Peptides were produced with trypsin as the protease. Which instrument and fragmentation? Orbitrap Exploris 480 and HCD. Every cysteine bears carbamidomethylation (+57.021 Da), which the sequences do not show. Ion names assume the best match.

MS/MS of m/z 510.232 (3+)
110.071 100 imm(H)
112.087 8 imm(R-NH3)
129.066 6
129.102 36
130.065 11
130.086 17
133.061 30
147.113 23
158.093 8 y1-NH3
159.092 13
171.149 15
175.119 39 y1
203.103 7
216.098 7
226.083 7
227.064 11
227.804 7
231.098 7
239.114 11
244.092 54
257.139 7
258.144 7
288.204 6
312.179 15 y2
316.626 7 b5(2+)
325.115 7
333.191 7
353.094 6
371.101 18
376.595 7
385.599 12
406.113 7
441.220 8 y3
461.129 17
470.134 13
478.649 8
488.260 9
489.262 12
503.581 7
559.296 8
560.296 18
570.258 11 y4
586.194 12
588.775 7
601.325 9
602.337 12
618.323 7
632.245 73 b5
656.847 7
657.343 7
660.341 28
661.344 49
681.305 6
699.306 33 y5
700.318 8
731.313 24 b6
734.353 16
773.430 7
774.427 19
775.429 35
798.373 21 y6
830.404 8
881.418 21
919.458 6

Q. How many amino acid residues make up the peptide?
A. It has 12 residues.

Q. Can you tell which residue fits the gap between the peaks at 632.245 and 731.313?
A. Spacing 99.068 -> valine (V), residue mass 99.068.

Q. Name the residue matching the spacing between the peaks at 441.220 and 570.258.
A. The residue mass of glutamate (E) is 129.043, which matches the gap of 129.038.

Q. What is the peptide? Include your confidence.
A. MRDNDVVEEEHR [0.99]
Another precursor seems to contribute: DQITAGNAAR, charge 2, m/z 508.76; its peaks: 244.092 b2, 488.260 y5, 559.296 y6, 660.341 y7, 773.430 y8